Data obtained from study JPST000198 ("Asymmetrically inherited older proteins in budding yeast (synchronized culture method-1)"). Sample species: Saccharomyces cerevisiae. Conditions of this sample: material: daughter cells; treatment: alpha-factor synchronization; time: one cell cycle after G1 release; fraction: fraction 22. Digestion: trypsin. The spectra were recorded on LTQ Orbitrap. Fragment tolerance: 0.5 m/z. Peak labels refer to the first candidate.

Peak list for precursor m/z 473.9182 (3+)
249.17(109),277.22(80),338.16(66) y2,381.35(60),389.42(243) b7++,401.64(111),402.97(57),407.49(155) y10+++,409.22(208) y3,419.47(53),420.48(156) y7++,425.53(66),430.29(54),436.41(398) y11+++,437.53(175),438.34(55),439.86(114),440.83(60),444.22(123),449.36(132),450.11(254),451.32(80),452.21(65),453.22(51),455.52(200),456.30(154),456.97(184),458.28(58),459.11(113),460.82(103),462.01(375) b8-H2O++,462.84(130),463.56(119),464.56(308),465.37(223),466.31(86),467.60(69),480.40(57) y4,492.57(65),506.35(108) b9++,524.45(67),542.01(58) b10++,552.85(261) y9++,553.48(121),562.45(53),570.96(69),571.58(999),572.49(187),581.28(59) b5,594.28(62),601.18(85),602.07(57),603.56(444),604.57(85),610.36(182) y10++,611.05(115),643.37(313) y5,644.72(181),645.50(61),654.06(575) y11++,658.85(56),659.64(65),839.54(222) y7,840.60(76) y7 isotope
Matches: {"ISDHKPVYAAYR": "99%"}
Modified residues: none
Elemental formula: C65H98N18O18
Explained intensity: 36%
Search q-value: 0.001
From protein: Polyphosphatidylinositol phosphatase INP52 (INP52, P50942)
Location: 871-882
Protein's organism: Saccharomyces cerevisiae
Precursor neutral mass: 1418.733 Da